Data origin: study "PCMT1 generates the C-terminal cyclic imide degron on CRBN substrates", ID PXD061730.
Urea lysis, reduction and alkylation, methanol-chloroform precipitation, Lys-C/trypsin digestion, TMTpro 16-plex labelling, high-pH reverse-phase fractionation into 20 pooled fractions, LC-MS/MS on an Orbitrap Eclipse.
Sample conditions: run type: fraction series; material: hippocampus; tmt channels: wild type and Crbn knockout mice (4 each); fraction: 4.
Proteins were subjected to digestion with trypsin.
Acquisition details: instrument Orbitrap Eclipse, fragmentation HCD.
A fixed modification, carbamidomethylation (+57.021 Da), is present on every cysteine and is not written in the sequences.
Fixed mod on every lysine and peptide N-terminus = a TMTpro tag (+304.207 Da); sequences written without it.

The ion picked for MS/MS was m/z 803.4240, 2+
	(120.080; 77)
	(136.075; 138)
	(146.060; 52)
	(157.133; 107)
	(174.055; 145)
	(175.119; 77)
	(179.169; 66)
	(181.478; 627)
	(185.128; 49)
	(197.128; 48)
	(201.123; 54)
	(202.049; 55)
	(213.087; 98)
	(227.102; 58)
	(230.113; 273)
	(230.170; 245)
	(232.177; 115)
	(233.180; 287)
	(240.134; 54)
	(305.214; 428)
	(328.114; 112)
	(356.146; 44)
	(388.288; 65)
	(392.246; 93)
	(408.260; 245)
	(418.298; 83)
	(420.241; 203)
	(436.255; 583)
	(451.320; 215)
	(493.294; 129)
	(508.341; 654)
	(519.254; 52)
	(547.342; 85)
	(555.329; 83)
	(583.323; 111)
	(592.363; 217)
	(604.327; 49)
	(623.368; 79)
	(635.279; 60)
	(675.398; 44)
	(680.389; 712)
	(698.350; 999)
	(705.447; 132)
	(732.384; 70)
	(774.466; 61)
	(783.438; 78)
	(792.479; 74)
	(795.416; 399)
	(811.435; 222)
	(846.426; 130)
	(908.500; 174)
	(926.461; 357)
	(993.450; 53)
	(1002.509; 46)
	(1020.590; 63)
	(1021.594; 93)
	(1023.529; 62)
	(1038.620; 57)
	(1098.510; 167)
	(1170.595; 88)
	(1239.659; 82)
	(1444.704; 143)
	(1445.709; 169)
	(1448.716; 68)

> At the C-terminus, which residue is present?
Lysine, K.

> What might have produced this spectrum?
MFDLN[Deamidated]GDGK
Confidence: 99%

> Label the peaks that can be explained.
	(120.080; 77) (Imm-F)
	(136.075; 138) (?)
	(146.060; 52) (?)
	(157.133; 107) (?)
	(174.055; 145) (?)
	(175.119; 77) (?)
	(179.169; 66) (?)
	(181.478; 627) (?)
	(185.128; 49) (?)
	(197.128; 48) (?)
	(201.123; 54) (?)
	(202.049; 55) (?)
	(213.087; 98) (?)
	(227.102; 58) (?)
	(230.113; 273) (?)
	(230.170; 245) (?)
	(232.177; 115) (?)
	(233.180; 287) (?)
	(240.134; 54) (?)
	(305.214; 428) (tag ion)
	(328.114; 112) (?)
	(356.146; 44) (?)
	(388.288; 65) (?)
	(392.246; 93) (?)
	(408.260; 245) (a1)
	(418.298; 83) (?)
	(420.241; 203) (?)
	(436.255; 583) (b1)
	(451.320; 215) (y1)
	(493.294; 129) (?)
	(508.341; 654) (y2)
	(519.254; 52) (?)
	(547.342; 85) (?)
	(555.329; 83) (a2)
	(583.323; 111) (b2)
	(592.363; 217) (?)
	(604.327; 49) (?)
	(623.368; 79) (y3)
	(635.279; 60) (?)
	(675.398; 44) (?)
	(680.389; 712) (y4)
	(698.350; 999) (b3)
	(705.447; 132) (?)
	(732.384; 70) (?)
	(774.466; 61) (?)
	(783.438; 78) (a4)
	(792.479; 74) (?)
	(795.416; 399) (y5)
	(811.435; 222) (b4)
	(846.426; 130) (?)
	(908.500; 174) (y6)
	(926.461; 357) (b5)
	(993.450; 53) (?)
	(1002.509; 46) (?)
	(1020.590; 63) (?)
	(1021.594; 93) (?)
	(1023.529; 62) (y7)
	(1038.620; 57) (?)
	(1098.510; 167) (b7)
	(1170.595; 88) (y8)
	(1239.659; 82) (?)
	(1444.704; 143) (?)
	(1445.709; 169) (?)
	(1448.716; 68) (?)

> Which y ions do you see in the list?
y1, y2, y3, y4, y5, y6, y7 and y8.